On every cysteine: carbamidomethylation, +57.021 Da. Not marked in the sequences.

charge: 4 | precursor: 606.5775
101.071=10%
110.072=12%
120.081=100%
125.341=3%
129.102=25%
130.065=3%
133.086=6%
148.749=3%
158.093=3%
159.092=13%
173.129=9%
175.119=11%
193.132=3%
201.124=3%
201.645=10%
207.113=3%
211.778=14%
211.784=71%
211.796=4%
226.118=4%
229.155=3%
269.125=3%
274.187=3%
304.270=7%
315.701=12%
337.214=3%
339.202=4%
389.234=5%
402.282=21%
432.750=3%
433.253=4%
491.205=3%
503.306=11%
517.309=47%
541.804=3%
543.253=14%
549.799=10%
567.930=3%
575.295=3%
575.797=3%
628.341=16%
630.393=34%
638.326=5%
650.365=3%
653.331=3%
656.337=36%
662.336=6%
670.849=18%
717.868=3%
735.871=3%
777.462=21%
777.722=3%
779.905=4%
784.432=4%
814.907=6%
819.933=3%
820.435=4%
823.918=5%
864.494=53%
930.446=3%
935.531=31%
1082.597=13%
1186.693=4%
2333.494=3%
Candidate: EREQIKSLNNQFASFIDKVR as its M+1 isotope
Confidence in the match: 90%
Mods: none | Molecular formula: C106H172N32O33 | Species: Homo sapiens | Precursor neutral mass: 2422.281 Da (M+1 peak) | Order not shown by the fragments: E1-Q4, S7-N9, N10-Q11
Fragment assignments:
imm. Q: 101.07
imm. F: 120.08
y1-NH3: 158.09
int(SL-CO): 173.13
y1: 175.12
y3-NH3^2: 193.13
int(SL): 201.12
y3^2: 201.65
b2-NH3: 269.13
y2: 274.19
y5^2: 315.70
y6^2: 389.23
y3: 402.28
y7^2: 432.75
y7^2 isotope: 433.25
y4: 517.31
y9^2: 541.80
b4: 543.25
b9^2: 549.80
a5: 628.34
y5: 630.39
b5-H2O: 638.33
b5: 656.34
b11-NH3^2: 662.34
b11^2: 670.85
b12-NH3^2: 735.87
y6: 777.46
b13^2: 779.91
b6: 784.43
b14-NH3^2: 814.91
y14^2: 819.93
y14^2 isotope: 820.44
y7: 864.49
y8: 935.53
y9: 1082.60

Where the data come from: Taxon: Homo sapiens. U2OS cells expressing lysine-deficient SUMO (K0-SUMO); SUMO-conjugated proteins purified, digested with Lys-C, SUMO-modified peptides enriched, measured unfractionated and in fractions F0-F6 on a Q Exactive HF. Conditions of this sample: strain: U2OS; material: cells; extract: SUMO-modified peptides enriched; method: Q Exactive HF, fractionated; fraction: fraction 6. The fragments were produced by HCD.